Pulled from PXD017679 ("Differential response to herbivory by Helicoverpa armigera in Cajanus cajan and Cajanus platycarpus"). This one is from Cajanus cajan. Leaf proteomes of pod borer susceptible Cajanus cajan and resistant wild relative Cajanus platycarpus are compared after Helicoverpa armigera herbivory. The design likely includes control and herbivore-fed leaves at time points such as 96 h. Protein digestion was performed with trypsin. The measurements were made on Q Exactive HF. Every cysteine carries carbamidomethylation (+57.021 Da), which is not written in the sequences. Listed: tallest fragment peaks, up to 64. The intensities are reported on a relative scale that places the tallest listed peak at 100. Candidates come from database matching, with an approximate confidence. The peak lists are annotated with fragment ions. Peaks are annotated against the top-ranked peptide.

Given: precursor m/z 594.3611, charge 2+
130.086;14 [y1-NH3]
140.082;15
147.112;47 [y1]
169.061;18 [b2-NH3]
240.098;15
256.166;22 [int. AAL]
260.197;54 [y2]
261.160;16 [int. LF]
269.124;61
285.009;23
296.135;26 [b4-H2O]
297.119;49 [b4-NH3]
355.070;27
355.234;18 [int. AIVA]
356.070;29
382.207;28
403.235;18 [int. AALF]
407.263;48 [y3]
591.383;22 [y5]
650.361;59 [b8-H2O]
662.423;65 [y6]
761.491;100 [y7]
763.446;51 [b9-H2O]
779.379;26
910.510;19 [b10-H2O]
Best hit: QGGAIVAALFLK
Assignment confidence: firm
Other possibilities: none
PTMs: none; Molecular formula: C56H94N14O14; Monoisotopic mass: 1186.7074 Da; Explained intensity: 74%; Bonds covered: 6 of 11; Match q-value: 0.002; Protein match: Cytosol aminopeptidase domain-containing protein (KK1_024504, A0A151SFR0); Protein positions: 513-524; Species: Cajanus cajan; Measured neutral mass: 1186.708 Da